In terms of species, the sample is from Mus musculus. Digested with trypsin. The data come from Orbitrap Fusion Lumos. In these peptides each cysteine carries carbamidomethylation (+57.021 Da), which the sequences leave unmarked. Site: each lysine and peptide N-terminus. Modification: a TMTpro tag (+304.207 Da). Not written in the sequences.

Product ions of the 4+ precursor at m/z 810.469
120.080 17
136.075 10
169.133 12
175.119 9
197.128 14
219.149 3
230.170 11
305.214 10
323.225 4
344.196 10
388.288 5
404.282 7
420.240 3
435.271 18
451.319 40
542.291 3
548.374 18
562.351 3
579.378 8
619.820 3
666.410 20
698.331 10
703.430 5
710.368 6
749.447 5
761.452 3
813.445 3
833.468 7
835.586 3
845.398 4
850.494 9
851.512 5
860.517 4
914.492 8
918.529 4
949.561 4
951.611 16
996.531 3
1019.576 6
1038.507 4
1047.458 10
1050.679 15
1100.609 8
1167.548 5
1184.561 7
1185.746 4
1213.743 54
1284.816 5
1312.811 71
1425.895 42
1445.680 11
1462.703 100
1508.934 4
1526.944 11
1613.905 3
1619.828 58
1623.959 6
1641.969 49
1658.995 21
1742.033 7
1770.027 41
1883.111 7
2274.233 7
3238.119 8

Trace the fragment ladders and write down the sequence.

With m/z 810.469 and charge 4+, the precursor has a neutral mass of 3237.847 Da.

y series read C-terminus first; origin at water plus a proton (19.018):
y1 451.319: +432.301 = K(+304.21)
y2 579.378: +128.059 = Q
y3 666.410: +87.032 = S
y4 813.445: +147.035 = M(+15.99)
y5 914.492: +101.047 = T
From the last y ion to the intact peptide (MH+): 2324.36 = a gap of unknown composition

b fragments, read from the N-terminus, starting with one proton (1.007):
b1 404.282: +403.275 = V with the terminal +304.21
b3 951.611: +547.329 = maybe D + K(+304.21); order not shown
b4 1050.679: +99.068 = V
b5 1213.743: +163.064 = Y
b6 1312.811: +99.068 = V
b7 1425.895: +113.084 = L/I
b8 1526.944: +101.049 = T
b9 1641.969: +115.025 = D
b10 1770.027: +128.058 = Q
b11 1883.111: +113.084 = L/I

The complement of y 914.492 lies 442.26 from b 1883.111: a gap of unknown composition

The steps fix V[547.329 Da]VYVLTDQL[442.26 Da]TM(ox)SQK, where a mass stands for residues that they leave open. Leu and Ile weigh the same, so both are written L.

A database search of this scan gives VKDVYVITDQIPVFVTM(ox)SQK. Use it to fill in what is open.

Gap 547.329 -> K(tmtpro)D (547.329)
Gap 442.26 -> PVFV (442.258)
Peptide mass: 3237.850 Da (calculated).

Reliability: firm, 99%
Marked peaks: 120.080 = F immonium, 136.075 = Y immonium, 169.133 = PV-28 internal, 197.128 = PV internal, 305.214 = tag ion, 344.196 = PVF internal, 404.282 = b1, 451.319 = y1, 562.351 = y2-17, 579.378 = y2, 666.410 = y3, 749.447 = y4-64, 813.445 = y4, 850.494 = y5-64, 914.492 = y5, 949.561 = y6-64, 951.611 = b3, 996.531 = y6-17, 1050.679 = b4, 1185.746 = a5, 1213.743 = b5, 1284.816 = a6, 1312.811 = b6, 1425.895 = b7, 1508.934 = b8-18, 1526.944 = b8, 1623.959 = b9-18, 1641.969 = b9, 1742.033 = a10, 1770.027 = b10, 1883.111 = b11